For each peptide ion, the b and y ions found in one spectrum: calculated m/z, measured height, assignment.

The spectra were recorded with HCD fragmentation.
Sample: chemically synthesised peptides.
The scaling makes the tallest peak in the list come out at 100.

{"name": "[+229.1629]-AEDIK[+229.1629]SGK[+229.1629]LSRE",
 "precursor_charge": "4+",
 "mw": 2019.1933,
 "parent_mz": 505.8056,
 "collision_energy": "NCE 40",
 "mz": [148.060, 301.207, 304.162, 391.194, 430.250, 454.954, 459.782, 492.648, 503.298, 504.278, 506.315, 508.313, 530.991, 544.010, 545.277, 551.829, 573.020, 574.005, 580.340, 658.361, 860.504],
 "intensity": [2, 4, 1, 1, 6, 1, 2, 38, 4, 2, 100, 6, 5, 5, 41, 1, 10, 7, 4, 2, 1],
 "ion": ["y1", "b1", "y2", "y3", "b2", "y8^3", "y6^2", "y9^3", "y7^2", "y4", "b8^3", "b5^2", "y10^3", "b9^3", "b3", "b6^2", "b10^3", "y11^3", "b7^2", "b4", "y11^2"]}

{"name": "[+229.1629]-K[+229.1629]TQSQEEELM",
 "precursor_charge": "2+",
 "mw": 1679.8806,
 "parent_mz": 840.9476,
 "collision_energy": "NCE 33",
 "mz": [150.058, 263.142, 516.316, 580.837, 587.428, 645.359, 709.880, 766.422, 816.534, 903.566, 1031.625, 1160.668, 1289.710, 1418.753],
 "intensity": [3, 5, 12, 28, 5, 50, 100, 28, 3, 2, 2, 2, 3, 2],
 "ion": ["y1", "y2", "b5^2", "b6^2", "b1", "b7^2", "b8^2", "b9^2", "b3", "b4", "b5", "b6", "b7", "b8"]}

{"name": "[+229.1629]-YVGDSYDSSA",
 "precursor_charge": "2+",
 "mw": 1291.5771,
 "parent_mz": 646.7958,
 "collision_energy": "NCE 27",
 "mz": [177.087, 264.119, 393.234, 492.302, 549.323, 664.350, 751.382, 914.446, 1029.473, 1116.505],
 "intensity": [67, 25, 13, 30, 11, 49, 100, 44, 49, 18],
 "ion": ["y2", "y3", "b1", "b2", "b3", "b4", "b5", "b6", "b7", "b8"]}

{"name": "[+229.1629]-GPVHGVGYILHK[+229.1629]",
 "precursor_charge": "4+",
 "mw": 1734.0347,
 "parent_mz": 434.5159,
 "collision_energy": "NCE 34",
 "mz": [257.171, 287.192, 310.690, 313.713, 339.200, 370.255, 376.276, 384.244, 388.734, 417.245, 418.250, 451.787, 480.297, 483.313, 498.777, 513.335, 529.832, 555.319, 558.342, 611.861, 620.372, 626.419, 626.872, 677.393, 739.503, 776.462, 959.588, 996.546],
 "intensity": [64, 22, 28, 18, 49, 6, 83, 7, 19, 84, 17, 2, 11, 100, 53, 84, 6, 15, 32, 3, 5, 33, 5, 1, 7, 2, 2, 2],
 "ion": ["y2^2", "b1", "b4^2", "y3^2", "b5^2", "y4^2", "y1", "b2", "b6^2", "b7^2", "y9^3", "y5^2", "y6^2", "b3", "b8^2", "y2", "y7^2", "b9^2", "y8^2", "b10^2", "b4", "y3", "y9^2", "b5", "y4", "b6", "y6", "b8"]}

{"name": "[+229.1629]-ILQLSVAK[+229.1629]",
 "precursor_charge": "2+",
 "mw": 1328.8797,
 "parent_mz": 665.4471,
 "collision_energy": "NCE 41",
 "mz": [343.254, 376.276, 447.313, 456.338, 546.381, 584.397, 633.413, 697.481, 746.497, 784.513, 874.556, 883.581, 954.619, 987.640],
 "intensity": [100, 51, 55, 60, 22, 72, 48, 27, 29, 34, 16, 10, 7, 21],
 "ion": ["b1", "y1", "y2", "b2", "y3", "b3", "y4", "b4", "y5", "b5", "y6", "b6", "b7", "y7"]}

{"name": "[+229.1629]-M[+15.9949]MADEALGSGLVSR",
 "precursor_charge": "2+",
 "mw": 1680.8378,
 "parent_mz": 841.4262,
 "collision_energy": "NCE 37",
 "mz": [175.119, 262.151, 377.206, 474.303, 508.246, 531.325, 618.357, 675.378, 694.310, 788.462, 823.353, 859.500, 894.390, 988.542, 1007.474, 1103.569, 1151.527, 1174.606, 1208.549, 1305.647, 1321.633],
 "intensity": [70, 13, 4, 10, 8, 14, 9, 32, 11, 23, 9, 56, 27, 100, 6, 22, 4, 43, 12, 18, 6],
 "ion": ["y1", "y2", "b1", "y4", "b2", "y5", "y6", "y7", "b4", "y8", "b5", "y9", "b6", "y10", "b7", "y11", "b9", "y12", "b10", "y13", "b11"]}

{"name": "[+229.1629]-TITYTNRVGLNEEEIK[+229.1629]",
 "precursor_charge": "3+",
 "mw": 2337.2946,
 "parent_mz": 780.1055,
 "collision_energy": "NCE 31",
 "mz": [376.276, 765.428, 948.007, 1004.549],
 "intensity": [50, 100, 50, 50],
 "ion": ["y1", "y11^2", "y14^2", "y15^2"]}